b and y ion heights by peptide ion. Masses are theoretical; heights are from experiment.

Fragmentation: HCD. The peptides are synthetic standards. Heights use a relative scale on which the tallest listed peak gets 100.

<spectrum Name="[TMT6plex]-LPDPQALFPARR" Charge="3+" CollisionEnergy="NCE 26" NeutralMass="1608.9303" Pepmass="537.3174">
<data>
  <peak MZ="175.119" height="3" assignment="y1"/>
  <peak MZ="250.159" height="1" assignment="y4^2"/>
  <peak MZ="343.254" height="3" assignment="b1"/>
  <peak MZ="499.310" height="4" assignment="y4"/>
  <peak MZ="528.309" height="100" assignment="y9^2"/>
  <peak MZ="555.334" height="49" assignment="b3"/>
  <peak MZ="634.349" height="3" assignment="y11^2"/>
  <peak MZ="646.378" height="2" assignment="y5"/>
  <peak MZ="718.417" height="3" assignment="b11^2"/>
  <peak MZ="851.482" height="2" assignment="b6"/>
  <peak MZ="964.567" height="1" assignment="b7"/>
</data>
</spectrum>

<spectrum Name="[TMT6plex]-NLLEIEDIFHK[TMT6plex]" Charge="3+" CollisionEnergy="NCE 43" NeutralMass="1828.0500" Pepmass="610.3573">
<data>
  <peak MZ="257.171" height="61" assignment="y2^2"/>
  <peak MZ="330.705" height="10" assignment="y3^2"/>
  <peak MZ="344.213" height="30" assignment="b1"/>
  <peak MZ="376.276" height="100" assignment="y1"/>
  <peak MZ="387.247" height="1" assignment="y4^2"/>
  <peak MZ="444.761" height="1" assignment="y5^2"/>
  <peak MZ="457.297" height="57" assignment="b2"/>
  <peak MZ="513.335" height="61" assignment="y2"/>
  <peak MZ="570.381" height="46" assignment="b3"/>
  <peak MZ="660.403" height="25" assignment="y3"/>
  <peak MZ="699.424" height="89" assignment="b4"/>
  <peak MZ="773.487" height="3" assignment="y4"/>
  <peak MZ="812.508" height="15" assignment="b5"/>
  <peak MZ="888.514" height="3" assignment="y5"/>
  <peak MZ="941.551" height="6" assignment="b6"/>
  <peak MZ="1017.557" height="2" assignment="y6"/>
  <peak MZ="1056.578" height="33" assignment="b7"/>
  <peak MZ="1169.661" height="2" assignment="b8"/>
</data>
</spectrum>

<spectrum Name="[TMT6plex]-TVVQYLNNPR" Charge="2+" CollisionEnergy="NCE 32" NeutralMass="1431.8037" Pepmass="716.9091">
<data>
  <peak MZ="175.119" height="38" assignment="y1"/>
  <peak MZ="272.172" height="64" assignment="y2"/>
  <peak MZ="331.218" height="89" assignment="b1"/>
  <peak MZ="386.215" height="13" assignment="y3"/>
  <peak MZ="430.286" height="89" assignment="b2"/>
  <peak MZ="500.258" height="18" assignment="y4"/>
  <peak MZ="529.355" height="73" assignment="b3"/>
  <peak MZ="613.342" height="18" assignment="y5"/>
  <peak MZ="657.413" height="97" assignment="b4"/>
  <peak MZ="776.405" height="42" assignment="y6"/>
  <peak MZ="820.477" height="84" assignment="b5"/>
  <peak MZ="904.464" height="76" assignment="y7"/>
  <peak MZ="933.561" height="51" assignment="b6"/>
  <peak MZ="1003.532" height="100" assignment="y8"/>
  <peak MZ="1047.604" height="53" assignment="b7"/>
  <peak MZ="1102.600" height="84" assignment="y9"/>
  <peak MZ="1161.646" height="50" assignment="b8"/>
</data>
</spectrum>

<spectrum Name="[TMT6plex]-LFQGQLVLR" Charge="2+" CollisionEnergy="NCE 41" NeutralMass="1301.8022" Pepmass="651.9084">
<data>
  <peak MZ="175.119" height="100" assignment="y1"/>
  <peak MZ="288.203" height="10" assignment="y2"/>
  <peak MZ="343.254" height="29" assignment="b1"/>
  <peak MZ="387.271" height="32" assignment="y3"/>
  <peak MZ="490.323" height="21" assignment="b2"/>
  <peak MZ="618.381" height="16" assignment="b3"/>
  <peak MZ="675.403" height="14" assignment="b4"/>
  <peak MZ="685.436" height="13" assignment="y6"/>
  <peak MZ="803.461" height="49" assignment="b5"/>
  <peak MZ="813.494" height="10" assignment="y7"/>
  <peak MZ="916.545" height="45" assignment="b6"/>
  <peak MZ="960.562" height="24" assignment="y8"/>
  <peak MZ="1015.614" height="9" assignment="b7"/>
</data>
</spectrum>

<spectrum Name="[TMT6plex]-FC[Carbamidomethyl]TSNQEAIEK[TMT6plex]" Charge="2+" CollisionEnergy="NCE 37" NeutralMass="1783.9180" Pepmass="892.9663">
<data>
  <peak MZ="376.276" height="100" assignment="y1"/>
  <peak MZ="377.239" height="68" assignment="b1"/>
  <peak MZ="505.318" height="80" assignment="y2"/>
  <peak MZ="537.269" height="53" assignment="b2"/>
  <peak MZ="618.402" height="43" assignment="y3"/>
  <peak MZ="638.317" height="37" assignment="b3"/>
  <peak MZ="689.440" height="60" assignment="y4"/>
  <peak MZ="725.349" height="32" assignment="b4"/>
  <peak MZ="818.482" height="27" assignment="y5"/>
  <peak MZ="839.392" height="46" assignment="b5"/>
  <peak MZ="946.541" height="18" assignment="y6"/>
  <peak MZ="967.451" height="44" assignment="b6"/>
  <peak MZ="1060.584" height="13" assignment="y7"/>
  <peak MZ="1096.493" height="78" assignment="b7"/>
  <peak MZ="1147.616" height="21" assignment="y8"/>
  <peak MZ="1167.530" height="67" assignment="b8"/>
  <peak MZ="1248.663" height="14" assignment="y9"/>
  <peak MZ="1280.614" height="29" assignment="b9"/>
  <peak MZ="1408.694" height="18" assignment="y10"/>
  <peak MZ="1409.657" height="26" assignment="b10"/>
</data>
</spectrum>

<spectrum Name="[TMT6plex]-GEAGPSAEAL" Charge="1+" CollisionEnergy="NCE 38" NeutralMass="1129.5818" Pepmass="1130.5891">
<data>
  <peak MZ="132.102" height="2" assignment="y1"/>
  <peak MZ="203.139" height="3" assignment="y2"/>
  <peak MZ="287.192" height="25" assignment="b1"/>
  <peak MZ="416.234" height="100" assignment="b2"/>
  <peak MZ="487.271" height="55" assignment="b3"/>
  <peak MZ="544.293" height="55" assignment="b4"/>
  <peak MZ="587.304" height="3" assignment="y6"/>
  <peak MZ="641.346" height="6" assignment="b5"/>
  <peak MZ="728.378" height="27" assignment="b6"/>
  <peak MZ="799.415" height="18" assignment="b7"/>
  <peak MZ="928.457" height="24" assignment="b8"/>
  <peak MZ="999.494" height="6" assignment="b9"/>
</data>
</spectrum>

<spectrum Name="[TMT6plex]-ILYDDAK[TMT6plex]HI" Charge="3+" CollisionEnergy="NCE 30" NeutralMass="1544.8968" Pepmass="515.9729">
<data>
  <peak MZ="132.102" height="1" assignment="y1"/>
  <peak MZ="269.161" height="30" assignment="y2"/>
  <peak MZ="313.713" height="7" assignment="y3^2"/>
  <peak MZ="343.254" height="5" assignment="b1"/>
  <peak MZ="349.232" height="25" assignment="y4^2"/>
  <peak MZ="406.745" height="28" assignment="y5^2"/>
  <peak MZ="456.338" height="8" assignment="b2"/>
  <peak MZ="464.258" height="1" assignment="y6^2"/>
  <peak MZ="545.790" height="2" assignment="y7^2"/>
  <peak MZ="602.332" height="4" assignment="y8^2"/>
  <peak MZ="619.402" height="4" assignment="b3"/>
  <peak MZ="626.419" height="4" assignment="y3"/>
  <peak MZ="639.379" height="100" assignment="b7^2"/>
  <peak MZ="707.908" height="7" assignment="b8^2"/>
  <peak MZ="734.429" height="15" assignment="b4"/>
  <peak MZ="849.456" height="14" assignment="b5"/>
  <peak MZ="920.493" height="2" assignment="b6"/>
</data>
</spectrum>

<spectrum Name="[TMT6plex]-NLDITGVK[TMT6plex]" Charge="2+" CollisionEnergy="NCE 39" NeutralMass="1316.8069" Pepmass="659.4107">
<data>
  <peak MZ="344.213" height="81" assignment="b1"/>
  <peak MZ="376.276" height="68" assignment="y1"/>
  <peak MZ="457.297" height="19" assignment="b2"/>
  <peak MZ="475.344" height="10" assignment="y2"/>
  <peak MZ="532.366" height="30" assignment="y3"/>
  <peak MZ="572.324" height="100" assignment="b3"/>
  <peak MZ="633.413" height="32" assignment="y4"/>
  <peak MZ="685.408" height="17" assignment="b4"/>
  <peak MZ="746.497" height="28" assignment="y5"/>
  <peak MZ="786.456" height="11" assignment="b5"/>
  <peak MZ="843.477" height="16" assignment="b6"/>
  <peak MZ="861.524" height="14" assignment="y6"/>
  <peak MZ="942.546" height="9" assignment="b7"/>
  <peak MZ="974.608" height="6" assignment="y7"/>
</data>
</spectrum>

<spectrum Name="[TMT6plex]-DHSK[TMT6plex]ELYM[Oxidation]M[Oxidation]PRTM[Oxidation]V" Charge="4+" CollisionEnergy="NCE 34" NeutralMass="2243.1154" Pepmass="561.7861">
<data>
  <peak MZ="118.086" height="6" assignment="y1"/>
  <peak MZ="241.632" height="11" assignment="b2^2"/>
  <peak MZ="265.122" height="1" assignment="y2"/>
  <peak MZ="285.148" height="8" assignment="b3^2"/>
  <peak MZ="309.520" height="13" assignment="b4^3"/>
  <peak MZ="310.165" height="2" assignment="y5^2"/>
  <peak MZ="345.197" height="12" assignment="b1"/>
  <peak MZ="352.534" height="100" assignment="b5^3"/>
  <peak MZ="366.169" height="3" assignment="y3"/>
  <peak MZ="390.229" height="57" assignment="b6^3"/>
  <peak MZ="444.583" height="24" assignment="b7^3"/>
  <peak MZ="457.201" height="1" assignment="y7^2"/>
  <peak MZ="463.777" height="12" assignment="b4^2"/>
  <peak MZ="482.256" height="8" assignment="b2"/>
  <peak MZ="493.595" height="20" assignment="b8^3"/>
  <peak MZ="522.270" height="3" assignment="y4"/>
  <peak MZ="528.298" height="58" assignment="b5^2"/>
  <peak MZ="542.607" height="2" assignment="b9^3"/>
  <peak MZ="584.840" height="49" assignment="b6^2"/>
  <peak MZ="619.323" height="31" assignment="y5"/>
  <peak MZ="626.992" height="2" assignment="b11^3"/>
  <peak MZ="660.674" height="6" assignment="b12^3"/>
  <peak MZ="666.372" height="25" assignment="b7^2"/>
  <peak MZ="709.686" height="3" assignment="b13^3"/>
  <peak MZ="739.889" height="5" assignment="b8^2"/>
  <peak MZ="766.359" height="6" assignment="y6"/>
  <peak MZ="913.394" height="2" assignment="y7"/>
</data>
</spectrum>

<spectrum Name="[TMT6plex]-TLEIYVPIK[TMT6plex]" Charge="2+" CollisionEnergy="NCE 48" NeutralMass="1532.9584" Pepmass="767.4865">
<data>
  <peak MZ="331.218" height="41" assignment="b1"/>
  <peak MZ="376.276" height="40" assignment="y1"/>
  <peak MZ="444.302" height="26" assignment="b2"/>
  <peak MZ="489.360" height="8" assignment="y2"/>
  <peak MZ="573.345" height="100" assignment="b3"/>
  <peak MZ="586.413" height="42" assignment="y3"/>
  <peak MZ="685.481" height="5" assignment="y4"/>
  <peak MZ="686.429" height="40" assignment="b4"/>
  <peak MZ="848.544" height="1" assignment="y5"/>
  <peak MZ="849.492" height="17" assignment="b5"/>
  <peak MZ="948.560" height="3" assignment="b6"/>
</data>
</spectrum>

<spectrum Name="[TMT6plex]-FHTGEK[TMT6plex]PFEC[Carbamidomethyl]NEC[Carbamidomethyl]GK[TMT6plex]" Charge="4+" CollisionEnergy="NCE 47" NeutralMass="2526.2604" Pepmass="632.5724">
<data>
  <peak MZ="217.152" height="1" assignment="y2^2"/>
  <peak MZ="257.652" height="18" assignment="b2^2"/>
  <peak MZ="297.168" height="2" assignment="y3^2"/>
  <peak MZ="308.176" height="11" assignment="b3^2"/>
  <peak MZ="336.687" height="12" assignment="b4^2"/>
  <peak MZ="376.276" height="29" assignment="y1"/>
  <peak MZ="377.239" height="49" assignment="b1"/>
  <peak MZ="386.894" height="17" assignment="b6^3"/>
  <peak MZ="401.208" height="11" assignment="b5^2"/>
  <peak MZ="419.245" height="2" assignment="b7^3"/>
  <peak MZ="433.297" height="100" assignment="y2"/>
  <peak MZ="511.282" height="2" assignment="b9^3"/>
  <peak MZ="514.298" height="32" assignment="b2"/>
  <peak MZ="576.293" height="3" assignment="y10^3"/>
  <peak MZ="579.837" height="33" assignment="b6^2"/>
  <peak MZ="593.328" height="42" assignment="y3"/>
  <peak MZ="615.345" height="6" assignment="b3"/>
  <peak MZ="628.364" height="3" assignment="b7^2"/>
  <peak MZ="672.367" height="6" assignment="b4"/>
  <peak MZ="701.898" height="3" assignment="b8^2"/>
  <peak MZ="722.370" height="8" assignment="y4"/>
  <peak MZ="766.419" height="4" assignment="b9^2"/>
  <peak MZ="801.409" height="16" assignment="b5"/>
  <peak MZ="836.413" height="3" assignment="y5"/>
</data>
</spectrum>

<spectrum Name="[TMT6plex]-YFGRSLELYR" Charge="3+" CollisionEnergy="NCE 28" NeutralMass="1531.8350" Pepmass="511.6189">
<data>
  <peak MZ="175.119" height="100" assignment="y1"/>
  <peak MZ="338.182" height="11" assignment="y2"/>
  <peak MZ="377.216" height="65" assignment="b4^2"/>
  <peak MZ="390.716" height="6" assignment="y6^2"/>
  <peak MZ="393.234" height="13" assignment="b1"/>
  <peak MZ="420.732" height="14" assignment="b5^2"/>
  <peak MZ="451.266" height="42" assignment="y3"/>
  <peak MZ="477.274" height="5" assignment="b6^2"/>
  <peak MZ="497.277" height="14" assignment="y8^2"/>
  <peak MZ="540.302" height="14" assignment="b2"/>
  <peak MZ="541.795" height="80" assignment="b7^2"/>
  <peak MZ="570.812" height="12" assignment="y9^2"/>
  <peak MZ="580.309" height="38" assignment="y4"/>
  <peak MZ="597.323" height="7" assignment="b3"/>
  <peak MZ="598.337" height="76" assignment="b8^2"/>
  <peak MZ="679.869" height="90" assignment="b9^2"/>
  <peak MZ="780.425" height="32" assignment="y6"/>
</data>
</spectrum>